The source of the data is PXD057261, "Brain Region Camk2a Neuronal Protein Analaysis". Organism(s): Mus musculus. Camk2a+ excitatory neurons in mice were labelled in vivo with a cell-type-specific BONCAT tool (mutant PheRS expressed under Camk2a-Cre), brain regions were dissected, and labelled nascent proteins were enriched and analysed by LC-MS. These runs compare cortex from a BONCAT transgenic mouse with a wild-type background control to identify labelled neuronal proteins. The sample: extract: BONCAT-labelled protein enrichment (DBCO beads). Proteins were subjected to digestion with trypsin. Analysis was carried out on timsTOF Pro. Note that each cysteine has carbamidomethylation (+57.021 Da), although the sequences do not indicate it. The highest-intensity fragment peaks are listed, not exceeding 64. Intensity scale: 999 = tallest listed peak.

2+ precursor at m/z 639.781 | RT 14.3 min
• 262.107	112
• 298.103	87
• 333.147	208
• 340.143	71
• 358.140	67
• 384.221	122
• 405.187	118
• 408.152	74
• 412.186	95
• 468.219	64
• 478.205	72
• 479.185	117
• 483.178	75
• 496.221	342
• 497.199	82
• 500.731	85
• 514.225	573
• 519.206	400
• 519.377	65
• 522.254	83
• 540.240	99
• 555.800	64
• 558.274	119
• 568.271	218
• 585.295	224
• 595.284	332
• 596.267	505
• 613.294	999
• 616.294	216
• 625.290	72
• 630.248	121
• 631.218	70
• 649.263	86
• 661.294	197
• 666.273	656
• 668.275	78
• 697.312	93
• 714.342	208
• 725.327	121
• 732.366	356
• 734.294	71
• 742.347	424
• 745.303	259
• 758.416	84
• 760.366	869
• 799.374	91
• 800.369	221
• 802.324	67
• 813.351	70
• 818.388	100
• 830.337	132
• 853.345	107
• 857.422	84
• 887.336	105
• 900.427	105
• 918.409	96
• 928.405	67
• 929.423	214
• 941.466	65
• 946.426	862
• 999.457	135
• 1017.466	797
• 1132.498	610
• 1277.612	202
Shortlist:
  [+27.9949]-KQNDVFGEADQ	55%
  K[+27.9949]QNDVFGEADQ	20%
The peaks do not settle the modification site.
Annotated peaks, assuming the first: 262.107 -> y(2)+; 333.147 -> y(3)+; 496.221 -> b(4)-H2O+; 497.199 -> b(4)-NH3+; 500.731 -> b(9)-NH3++; 514.225 -> b(4)+; 519.206 -> y(5)+; 595.284 -> b(5)-H2O+; 596.267 -> b(5)-NH3+; 613.294 -> b(5)+; 666.273 -> y(6)+; 732.366 -> a(6)+; 742.347 -> b(6)-H2O+; 760.366 -> b(6)+; 799.374 -> b(7)-H2O+; 800.369 -> b(7)-NH3+; 928.405 -> b(8)-H2O+; 946.426 -> b(8)+; 999.457 -> b(9)-H2O+; 1017.466 -> b(9)+; 1132.498 -> b(10)+